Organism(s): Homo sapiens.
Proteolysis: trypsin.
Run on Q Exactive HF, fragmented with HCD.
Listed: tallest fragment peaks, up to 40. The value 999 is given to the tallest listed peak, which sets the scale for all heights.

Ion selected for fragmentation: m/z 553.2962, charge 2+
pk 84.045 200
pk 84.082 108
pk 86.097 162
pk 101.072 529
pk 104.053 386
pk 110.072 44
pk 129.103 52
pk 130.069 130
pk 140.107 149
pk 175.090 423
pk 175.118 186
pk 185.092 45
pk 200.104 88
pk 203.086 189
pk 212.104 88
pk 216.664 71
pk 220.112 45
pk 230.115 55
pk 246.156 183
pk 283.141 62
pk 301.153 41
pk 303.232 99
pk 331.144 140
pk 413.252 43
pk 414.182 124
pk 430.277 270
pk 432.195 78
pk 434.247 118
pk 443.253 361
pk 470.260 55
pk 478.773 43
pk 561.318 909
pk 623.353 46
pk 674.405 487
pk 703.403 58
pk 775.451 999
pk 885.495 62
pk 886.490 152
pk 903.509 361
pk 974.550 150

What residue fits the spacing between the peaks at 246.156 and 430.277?
Delta = 184.121; match: lysine (K) with propionylation (residue mass 184.121).

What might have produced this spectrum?
1. MAQTIMK[+56.0262]AR | 90%

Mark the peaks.
775.451 is y6, 561.318 is y4, 101.072 is imm(Q), 674.405 is y5, 175.090 is a2, 104.053 is imm(M), 443.253 is y7-H2O(2+), 903.509 is y7, 430.277 is y3, 84.045 is imm(Q-NH3), 203.086 is b2, 175.118 is y1, 246.156 is y2, 86.097 is imm(L/I), 886.490 is y7-NH3, 974.550 is y8, 331.144 is b3, 414.182 is b4-H2O, 212.104 is int. QT-H2O, 200.104 is int. AQ, 432.195 is b4, 283.141 is int. AQT-H2O, 885.495 is y7-H2O, 230.115 is int. QT, 413.252 is y3-NH3, 478.773 is y8-H2O(2+), 301.153 is int. AQT

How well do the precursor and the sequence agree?
The calculated m/z equals 553.2965; accordingly, the error equals -0.5 ppm.